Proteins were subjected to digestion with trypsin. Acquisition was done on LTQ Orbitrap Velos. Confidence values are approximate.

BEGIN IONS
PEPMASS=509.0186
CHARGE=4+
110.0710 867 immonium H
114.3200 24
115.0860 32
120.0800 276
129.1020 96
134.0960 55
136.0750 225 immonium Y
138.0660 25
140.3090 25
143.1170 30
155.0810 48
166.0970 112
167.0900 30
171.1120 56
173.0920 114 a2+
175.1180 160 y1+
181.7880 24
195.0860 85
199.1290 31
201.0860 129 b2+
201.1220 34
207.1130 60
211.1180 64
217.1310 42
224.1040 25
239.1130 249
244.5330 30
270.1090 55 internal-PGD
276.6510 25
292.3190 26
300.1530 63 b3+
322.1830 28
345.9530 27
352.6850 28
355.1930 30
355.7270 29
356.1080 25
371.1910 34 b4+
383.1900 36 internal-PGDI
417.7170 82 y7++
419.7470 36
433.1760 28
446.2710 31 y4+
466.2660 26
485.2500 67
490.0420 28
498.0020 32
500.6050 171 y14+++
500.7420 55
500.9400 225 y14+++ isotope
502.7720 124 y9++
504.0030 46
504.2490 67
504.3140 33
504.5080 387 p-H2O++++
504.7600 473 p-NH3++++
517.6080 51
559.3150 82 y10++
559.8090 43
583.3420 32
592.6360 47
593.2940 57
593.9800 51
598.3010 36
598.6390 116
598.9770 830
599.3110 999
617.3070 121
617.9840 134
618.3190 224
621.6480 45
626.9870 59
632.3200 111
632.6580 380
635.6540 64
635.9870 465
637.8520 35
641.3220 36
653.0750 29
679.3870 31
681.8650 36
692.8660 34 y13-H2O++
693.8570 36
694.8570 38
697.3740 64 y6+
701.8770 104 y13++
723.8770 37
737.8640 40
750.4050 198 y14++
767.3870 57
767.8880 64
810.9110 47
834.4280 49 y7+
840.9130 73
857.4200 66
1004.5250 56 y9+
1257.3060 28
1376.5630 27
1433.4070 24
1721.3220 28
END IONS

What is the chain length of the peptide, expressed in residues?
19 residues.

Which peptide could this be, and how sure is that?
1. AEVAYPGDIIGLHNHGTIR (0.99)

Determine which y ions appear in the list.
y1, y4, y6, y7, y9, y10, y13 and y14.

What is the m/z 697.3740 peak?
Ion: y6+. m/z: 697.3740. Corresponds to the last 6 residues (NHGTIR), charge 1+.

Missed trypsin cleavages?
No, none.